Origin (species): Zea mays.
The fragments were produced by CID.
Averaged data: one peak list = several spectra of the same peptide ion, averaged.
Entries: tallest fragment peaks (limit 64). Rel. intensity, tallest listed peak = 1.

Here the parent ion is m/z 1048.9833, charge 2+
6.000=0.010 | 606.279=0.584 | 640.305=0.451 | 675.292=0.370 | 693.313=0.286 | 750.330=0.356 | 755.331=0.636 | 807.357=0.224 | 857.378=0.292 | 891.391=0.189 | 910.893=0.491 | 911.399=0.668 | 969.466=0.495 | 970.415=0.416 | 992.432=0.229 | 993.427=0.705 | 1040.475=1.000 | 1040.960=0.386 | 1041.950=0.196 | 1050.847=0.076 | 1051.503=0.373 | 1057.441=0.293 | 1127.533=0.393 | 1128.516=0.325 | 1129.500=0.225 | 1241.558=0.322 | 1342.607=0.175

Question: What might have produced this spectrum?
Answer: IYGGSQSGGYSALTDSFVC(cam)K
Probability correct: 99%
Alternative assignments: nothing close

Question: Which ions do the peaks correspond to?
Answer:
606.279  b6
640.305  y5
675.292  b7-H2O
693.313  b7
750.330  b8
755.331  y6
807.357  b9
910.893  y18++
911.399  y18++ iso1
969.466  y8
970.415  b10
992.432  y19++
1040.475  y9
1057.441  b11
1127.533  y10
1241.558  b13
1342.607  b14

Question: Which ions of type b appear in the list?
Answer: b6, b7, b8, b9, b10, b11, b13 and b14.